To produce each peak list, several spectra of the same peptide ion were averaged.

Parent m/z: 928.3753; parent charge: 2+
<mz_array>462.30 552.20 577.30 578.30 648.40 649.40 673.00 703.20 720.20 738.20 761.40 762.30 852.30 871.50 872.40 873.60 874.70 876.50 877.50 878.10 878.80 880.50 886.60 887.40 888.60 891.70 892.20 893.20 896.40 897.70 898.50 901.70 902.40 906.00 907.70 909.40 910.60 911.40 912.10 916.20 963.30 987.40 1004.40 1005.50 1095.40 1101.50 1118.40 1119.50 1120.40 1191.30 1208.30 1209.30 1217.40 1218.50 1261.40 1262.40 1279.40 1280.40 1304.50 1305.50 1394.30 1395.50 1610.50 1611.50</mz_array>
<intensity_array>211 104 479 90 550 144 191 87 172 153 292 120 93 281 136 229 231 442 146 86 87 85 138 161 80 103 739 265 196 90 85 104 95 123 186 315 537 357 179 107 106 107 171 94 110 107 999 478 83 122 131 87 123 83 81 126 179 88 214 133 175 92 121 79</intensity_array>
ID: C(+57.02)EDM(+15.99)SVNQDLADTDAR
P(correct): 99%
Protein: Annexin A1 (Anxa1, P07150) | Position in protein: 189-204 | Protein's organism: Rattus norvegicus
Assigned peaks:
462.30  y4
552.20  b4
577.30  y5
578.30  y5 iso1
648.40  y6
649.40  y6 iso1
720.20  b6-H2O
738.20  b6
761.40  y7
762.30  y7 iso1
852.30  b7
876.50  y8
877.50  y8 iso1
963.30  b8-NH3
987.40  y9-NH3
1004.40  y9
1005.50  y9 iso1
1095.40  b9
1101.50  y10-NH3
1118.40  y10
1119.50  y10 iso1
1208.30  b10
1209.30  b10 iso1
1217.40  y11
1218.50  y11 iso1
1261.40  b11-H2O
1262.40  b11-NH3
1279.40  b11
1280.40  b11 iso1
1304.50  y12
1305.50  y12 iso1
1610.50  b14
1611.50  b14 iso1

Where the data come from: Sampled organism(s): Rattus norvegicus. How were the ions fragmented? By CID. Low-resolution MS/MS; allow 0.5 m/z on fragment masses.